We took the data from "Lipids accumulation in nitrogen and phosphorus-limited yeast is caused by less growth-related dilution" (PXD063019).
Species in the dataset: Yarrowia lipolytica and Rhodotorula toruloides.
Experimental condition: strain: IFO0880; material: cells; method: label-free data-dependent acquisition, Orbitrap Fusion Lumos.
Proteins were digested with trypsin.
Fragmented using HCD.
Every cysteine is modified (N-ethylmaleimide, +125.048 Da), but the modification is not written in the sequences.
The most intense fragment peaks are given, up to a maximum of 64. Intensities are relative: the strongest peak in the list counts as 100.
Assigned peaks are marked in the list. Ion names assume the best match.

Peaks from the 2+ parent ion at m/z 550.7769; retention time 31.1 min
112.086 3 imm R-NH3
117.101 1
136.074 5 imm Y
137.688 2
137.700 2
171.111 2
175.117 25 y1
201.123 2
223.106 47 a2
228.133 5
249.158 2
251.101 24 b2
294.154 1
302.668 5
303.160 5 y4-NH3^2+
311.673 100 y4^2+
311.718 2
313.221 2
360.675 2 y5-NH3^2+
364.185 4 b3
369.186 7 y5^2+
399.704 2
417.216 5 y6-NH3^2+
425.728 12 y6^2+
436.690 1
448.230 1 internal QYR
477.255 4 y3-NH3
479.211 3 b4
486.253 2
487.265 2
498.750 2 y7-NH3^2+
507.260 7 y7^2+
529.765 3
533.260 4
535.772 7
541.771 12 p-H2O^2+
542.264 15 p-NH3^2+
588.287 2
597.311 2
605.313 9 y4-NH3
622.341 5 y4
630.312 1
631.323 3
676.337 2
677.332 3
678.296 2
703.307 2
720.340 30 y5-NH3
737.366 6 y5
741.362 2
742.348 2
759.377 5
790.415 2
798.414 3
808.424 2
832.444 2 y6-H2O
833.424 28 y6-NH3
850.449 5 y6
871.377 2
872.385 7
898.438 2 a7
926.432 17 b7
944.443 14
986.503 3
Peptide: SYLDQYRR
Reliability: 95%
Elemental formula: C48H73N15O15 | Precursor mass error: -1.6 ppm | Precursor neutral mass: 1099.539 Da | Residues the ladder does not order: Q5-R7